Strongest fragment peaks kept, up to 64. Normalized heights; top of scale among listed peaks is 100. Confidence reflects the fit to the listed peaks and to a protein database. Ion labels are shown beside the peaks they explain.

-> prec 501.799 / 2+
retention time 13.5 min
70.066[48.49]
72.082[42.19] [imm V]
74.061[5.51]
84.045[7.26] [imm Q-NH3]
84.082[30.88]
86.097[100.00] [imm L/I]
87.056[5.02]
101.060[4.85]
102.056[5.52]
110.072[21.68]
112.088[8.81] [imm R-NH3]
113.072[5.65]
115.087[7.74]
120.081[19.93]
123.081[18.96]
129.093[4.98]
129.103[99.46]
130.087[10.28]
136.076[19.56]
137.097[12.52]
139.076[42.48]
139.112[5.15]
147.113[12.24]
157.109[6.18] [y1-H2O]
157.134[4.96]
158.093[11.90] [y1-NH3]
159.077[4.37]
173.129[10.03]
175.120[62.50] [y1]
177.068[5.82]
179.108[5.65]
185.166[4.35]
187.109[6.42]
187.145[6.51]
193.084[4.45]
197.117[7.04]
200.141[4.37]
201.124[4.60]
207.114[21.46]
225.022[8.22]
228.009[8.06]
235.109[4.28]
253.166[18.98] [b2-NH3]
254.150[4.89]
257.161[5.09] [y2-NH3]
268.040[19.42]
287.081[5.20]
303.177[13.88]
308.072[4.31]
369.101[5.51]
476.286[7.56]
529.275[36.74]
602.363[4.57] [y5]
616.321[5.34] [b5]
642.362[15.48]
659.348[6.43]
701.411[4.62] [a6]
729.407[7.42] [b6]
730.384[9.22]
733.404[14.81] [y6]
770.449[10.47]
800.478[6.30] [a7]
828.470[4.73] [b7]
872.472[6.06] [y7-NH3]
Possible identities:
  IRMQSLVR: 0.99
Explained intensity: 33%
Cleavages seen: 5 of 7

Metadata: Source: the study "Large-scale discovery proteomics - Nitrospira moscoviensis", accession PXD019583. Taxonomy: Nitrospira moscoviensis. Sample conditions: strain: M-1; genome: NZ_CP011801.1; material: cells; medium: NOB mineral salts medium with nitrite; setting: membrane bioreactor, steady state; extract: membrane protein fraction (DDM solubilised). Proteolytic enzyme: trypsin. MS instrument: Q Exactive.